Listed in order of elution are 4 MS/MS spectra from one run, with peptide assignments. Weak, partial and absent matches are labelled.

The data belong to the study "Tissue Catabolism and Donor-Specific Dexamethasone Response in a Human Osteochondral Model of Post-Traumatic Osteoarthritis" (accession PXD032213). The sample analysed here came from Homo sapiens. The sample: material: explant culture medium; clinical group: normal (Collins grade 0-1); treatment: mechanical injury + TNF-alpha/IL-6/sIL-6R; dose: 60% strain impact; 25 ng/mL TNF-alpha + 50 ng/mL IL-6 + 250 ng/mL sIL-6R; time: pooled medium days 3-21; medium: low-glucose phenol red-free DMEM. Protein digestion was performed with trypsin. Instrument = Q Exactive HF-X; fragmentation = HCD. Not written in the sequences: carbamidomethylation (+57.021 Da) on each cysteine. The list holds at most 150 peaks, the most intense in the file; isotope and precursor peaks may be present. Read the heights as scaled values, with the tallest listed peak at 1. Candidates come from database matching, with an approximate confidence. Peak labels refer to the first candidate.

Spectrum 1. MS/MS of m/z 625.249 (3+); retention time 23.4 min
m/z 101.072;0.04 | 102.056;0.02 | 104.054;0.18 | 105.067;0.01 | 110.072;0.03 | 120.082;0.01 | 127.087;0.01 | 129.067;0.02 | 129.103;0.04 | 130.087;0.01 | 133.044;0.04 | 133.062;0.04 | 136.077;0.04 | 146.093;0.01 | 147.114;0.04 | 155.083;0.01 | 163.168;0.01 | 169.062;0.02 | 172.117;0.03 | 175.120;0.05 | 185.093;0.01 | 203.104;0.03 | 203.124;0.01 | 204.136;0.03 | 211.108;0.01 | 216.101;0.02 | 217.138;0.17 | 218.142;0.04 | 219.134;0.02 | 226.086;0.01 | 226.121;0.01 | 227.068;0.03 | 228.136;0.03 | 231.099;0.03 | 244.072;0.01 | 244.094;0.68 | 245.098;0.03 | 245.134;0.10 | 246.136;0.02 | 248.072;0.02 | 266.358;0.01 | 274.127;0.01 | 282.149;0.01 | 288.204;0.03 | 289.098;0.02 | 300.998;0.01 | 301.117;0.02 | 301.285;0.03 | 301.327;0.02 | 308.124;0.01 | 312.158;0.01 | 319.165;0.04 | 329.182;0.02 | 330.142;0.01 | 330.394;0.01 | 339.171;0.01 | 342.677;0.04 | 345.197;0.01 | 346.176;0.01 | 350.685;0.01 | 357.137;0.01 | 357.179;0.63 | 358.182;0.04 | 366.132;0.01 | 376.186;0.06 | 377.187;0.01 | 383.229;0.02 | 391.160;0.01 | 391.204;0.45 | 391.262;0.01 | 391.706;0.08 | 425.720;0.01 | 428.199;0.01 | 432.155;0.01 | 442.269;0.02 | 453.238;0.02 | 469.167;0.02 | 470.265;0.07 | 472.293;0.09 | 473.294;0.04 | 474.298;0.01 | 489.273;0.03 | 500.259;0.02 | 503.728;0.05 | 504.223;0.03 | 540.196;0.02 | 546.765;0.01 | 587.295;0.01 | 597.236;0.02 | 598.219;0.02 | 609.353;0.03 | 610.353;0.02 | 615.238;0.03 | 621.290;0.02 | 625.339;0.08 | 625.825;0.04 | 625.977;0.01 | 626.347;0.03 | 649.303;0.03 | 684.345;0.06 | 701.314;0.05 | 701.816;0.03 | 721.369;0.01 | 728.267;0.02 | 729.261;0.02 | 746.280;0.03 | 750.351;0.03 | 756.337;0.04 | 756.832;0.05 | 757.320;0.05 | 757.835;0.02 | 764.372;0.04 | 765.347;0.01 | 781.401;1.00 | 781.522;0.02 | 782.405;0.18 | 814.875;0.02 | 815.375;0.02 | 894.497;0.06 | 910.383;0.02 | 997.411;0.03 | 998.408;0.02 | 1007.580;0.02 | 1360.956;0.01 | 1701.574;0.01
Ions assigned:
y1	147.11
y2	204.14
y3	319.17
y4	376.19
y5	489.27
y6	649.30
y7	750.35
y8	910.38
y9	997.41
b6	615.24
b7	746.28
y1-H2O	129.10
y1-NH3	130.09
b2-NH3	169.06
b5-H2O	469.17
b6-H2O	597.24
b6-NH3	598.22
b7-H2O	728.27
b7-NH3	729.26
a1	101.07
imm(E)	102.06
imm(M)	104.05
imm(C(cam))	133.04
y4 13C	377.19
y9 13C	998.41
Assignment: QGEN[Deamidated]GQMMSCTCLGN[Deamidated]GK (prob. 80%); alternatively another sequence or form (prob. 20%)

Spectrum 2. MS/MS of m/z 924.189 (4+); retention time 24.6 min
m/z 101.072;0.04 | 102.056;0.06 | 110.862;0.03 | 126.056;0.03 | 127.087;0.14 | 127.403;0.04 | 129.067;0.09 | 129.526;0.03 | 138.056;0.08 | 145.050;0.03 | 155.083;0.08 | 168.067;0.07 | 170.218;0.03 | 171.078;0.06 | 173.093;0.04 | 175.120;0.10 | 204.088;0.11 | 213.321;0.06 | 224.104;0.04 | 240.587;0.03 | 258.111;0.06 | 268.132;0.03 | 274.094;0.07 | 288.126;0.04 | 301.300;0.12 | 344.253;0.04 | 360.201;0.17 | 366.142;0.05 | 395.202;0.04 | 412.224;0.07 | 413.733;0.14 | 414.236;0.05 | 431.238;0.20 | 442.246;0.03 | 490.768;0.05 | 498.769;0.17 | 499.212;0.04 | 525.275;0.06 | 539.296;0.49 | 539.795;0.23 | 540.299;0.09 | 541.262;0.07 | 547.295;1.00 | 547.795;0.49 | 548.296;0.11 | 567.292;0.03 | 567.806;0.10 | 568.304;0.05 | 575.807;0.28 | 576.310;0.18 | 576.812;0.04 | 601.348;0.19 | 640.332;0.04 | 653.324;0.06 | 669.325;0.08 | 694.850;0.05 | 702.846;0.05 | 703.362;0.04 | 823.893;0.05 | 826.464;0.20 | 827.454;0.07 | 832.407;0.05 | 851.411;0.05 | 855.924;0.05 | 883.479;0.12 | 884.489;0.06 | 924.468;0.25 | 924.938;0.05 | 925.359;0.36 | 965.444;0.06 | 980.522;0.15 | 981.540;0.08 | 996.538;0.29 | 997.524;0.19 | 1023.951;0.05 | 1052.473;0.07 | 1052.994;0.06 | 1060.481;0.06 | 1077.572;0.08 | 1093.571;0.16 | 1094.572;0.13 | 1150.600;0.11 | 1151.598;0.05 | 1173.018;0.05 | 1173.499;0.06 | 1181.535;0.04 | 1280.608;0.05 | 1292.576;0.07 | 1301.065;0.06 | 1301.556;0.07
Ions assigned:
y1	175.12
y3	360.20
y4	431.24
y6	601.35
y8	826.46
y8^2+	413.73
y9	883.48
y9^2+	442.25
y10	996.54
y10^2+	498.77
y11	1093.57
y11^2+	547.30
y12	1150.60
y12^2+	575.81
y13^2+	640.33
b2	129.07
b3	258.11
b6	541.26
b7	669.33
b29^2+	1301.07
y12-NH3^2+	567.29
b29-NH3^2+	1292.58
a2	101.07
internal-GP-CO	127.09
internal-GP	155.08
internal-P[Oxidation]G	171.08
internal-GPP[Oxidation]	268.13
internal-P[Oxidation]GLQ	412.22
imm(E)	102.06
y8^2+ 13C	414.24
y11^2+ 13C	547.80
y11^2+ 13C2	548.30
y12^2+ 13C	576.31
y12^2+ 13C2	576.81
y9 13C	884.49
y11 13C	1094.57
y12 13C	1151.60
b29^2+ 13C	1301.56
Assignment: AGEP[Oxidation]GLQGPAGPP[Oxidation]GEKGEPGDDGPSGAEGPP[Oxidation]GPQGLAGQR (prob. 15%); alternatively AGEP[Oxidation]GLQGPAGPPGEKGEP[Oxidation]GDDGPSGAEGPP[Oxidation]GPQGLAGQR (prob. 15%); alternatively another sequence or form (prob. 70%)

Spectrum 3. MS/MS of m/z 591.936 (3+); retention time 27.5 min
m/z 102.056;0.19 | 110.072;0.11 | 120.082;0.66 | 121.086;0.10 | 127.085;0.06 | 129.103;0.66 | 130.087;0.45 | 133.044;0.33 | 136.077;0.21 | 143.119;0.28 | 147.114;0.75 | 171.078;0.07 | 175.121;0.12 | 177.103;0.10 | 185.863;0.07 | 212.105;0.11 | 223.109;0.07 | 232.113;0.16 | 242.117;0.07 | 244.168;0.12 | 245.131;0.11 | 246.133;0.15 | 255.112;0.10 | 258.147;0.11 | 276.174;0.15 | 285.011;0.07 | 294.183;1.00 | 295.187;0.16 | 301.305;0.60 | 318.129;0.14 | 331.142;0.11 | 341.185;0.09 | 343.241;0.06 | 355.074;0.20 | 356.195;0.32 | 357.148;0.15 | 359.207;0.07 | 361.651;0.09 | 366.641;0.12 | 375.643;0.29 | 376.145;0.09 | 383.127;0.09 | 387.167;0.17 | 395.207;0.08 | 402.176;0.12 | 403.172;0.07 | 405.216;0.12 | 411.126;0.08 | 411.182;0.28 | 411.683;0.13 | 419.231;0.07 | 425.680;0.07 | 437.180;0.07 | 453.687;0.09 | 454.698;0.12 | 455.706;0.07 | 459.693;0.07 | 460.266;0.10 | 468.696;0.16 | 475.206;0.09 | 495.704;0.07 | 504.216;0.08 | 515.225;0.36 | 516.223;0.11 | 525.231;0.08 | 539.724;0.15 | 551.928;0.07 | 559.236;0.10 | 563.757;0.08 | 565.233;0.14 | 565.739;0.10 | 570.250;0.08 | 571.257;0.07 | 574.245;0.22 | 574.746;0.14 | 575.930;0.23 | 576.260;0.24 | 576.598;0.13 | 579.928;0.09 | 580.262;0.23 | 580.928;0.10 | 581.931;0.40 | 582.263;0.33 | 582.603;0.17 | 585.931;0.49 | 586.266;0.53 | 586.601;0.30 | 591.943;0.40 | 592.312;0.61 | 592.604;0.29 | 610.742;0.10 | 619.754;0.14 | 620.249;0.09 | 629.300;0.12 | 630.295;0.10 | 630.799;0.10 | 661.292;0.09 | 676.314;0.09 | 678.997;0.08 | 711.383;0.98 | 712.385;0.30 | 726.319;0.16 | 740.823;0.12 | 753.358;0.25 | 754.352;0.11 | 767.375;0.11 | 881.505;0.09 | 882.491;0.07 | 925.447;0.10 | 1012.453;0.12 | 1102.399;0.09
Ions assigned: none
Assignment: unidentified

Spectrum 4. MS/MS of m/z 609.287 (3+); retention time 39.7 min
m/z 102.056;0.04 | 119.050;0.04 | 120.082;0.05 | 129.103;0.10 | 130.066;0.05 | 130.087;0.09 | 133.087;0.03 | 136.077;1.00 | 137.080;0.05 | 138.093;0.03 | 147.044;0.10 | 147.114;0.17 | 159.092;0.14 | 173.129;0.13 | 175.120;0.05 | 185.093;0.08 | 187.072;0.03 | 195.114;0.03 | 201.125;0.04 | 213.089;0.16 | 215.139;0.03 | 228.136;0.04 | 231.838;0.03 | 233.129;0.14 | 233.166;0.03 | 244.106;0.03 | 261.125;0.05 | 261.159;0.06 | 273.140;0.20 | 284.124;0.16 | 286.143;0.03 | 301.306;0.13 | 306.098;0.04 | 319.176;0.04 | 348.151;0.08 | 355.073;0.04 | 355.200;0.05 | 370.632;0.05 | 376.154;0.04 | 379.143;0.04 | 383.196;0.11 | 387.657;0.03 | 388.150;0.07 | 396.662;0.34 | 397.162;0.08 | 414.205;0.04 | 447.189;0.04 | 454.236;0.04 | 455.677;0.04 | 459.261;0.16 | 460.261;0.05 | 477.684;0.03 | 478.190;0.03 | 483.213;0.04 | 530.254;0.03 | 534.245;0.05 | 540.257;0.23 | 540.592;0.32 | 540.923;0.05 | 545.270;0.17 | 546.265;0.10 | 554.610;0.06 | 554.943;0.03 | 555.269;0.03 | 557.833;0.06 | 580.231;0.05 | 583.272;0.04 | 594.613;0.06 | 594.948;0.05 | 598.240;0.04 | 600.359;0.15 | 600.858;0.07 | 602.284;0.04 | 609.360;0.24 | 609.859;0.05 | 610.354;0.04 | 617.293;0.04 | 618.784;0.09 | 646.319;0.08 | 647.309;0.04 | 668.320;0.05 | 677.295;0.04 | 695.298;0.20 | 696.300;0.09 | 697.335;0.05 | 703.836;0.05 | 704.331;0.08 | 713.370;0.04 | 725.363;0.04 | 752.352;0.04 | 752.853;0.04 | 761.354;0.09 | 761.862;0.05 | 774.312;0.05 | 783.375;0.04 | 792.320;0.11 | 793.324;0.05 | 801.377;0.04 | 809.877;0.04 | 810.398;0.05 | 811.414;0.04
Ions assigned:
y1	147.11
y2^2+	138.09
y4	459.26
y5	598.24
y6	695.30
y6^2+	348.15
y14^2+	783.38
b2	261.13
b3	376.15
b4	447.19
b5	546.27
b6	617.29
y1-H2O	129.10
y1-NH3	130.09
y5-H2O	580.23
y6-H2O	677.30
y7-NH3	792.32
y7-NH3^2+	396.66
a2	233.13
internal-PDA	284.12
internal-DAV	286.14
internal-PDAV	383.20
internal-PDAVA	454.24
imm(Y)	136.08
imm(W)	159.09
imm(Y) 13C	137.08
y7-NH3^2+ 13C	397.16
y4 13C	460.26
y6 13C	696.30
y7-NH3 13C	793.32
Assignment: YPDAVATWLNPDPSQK, carrying an aluminium ion in place of three protons (+23.958 Da) at an undetermined site (prob. 90%)
Taxon: Homo sapiens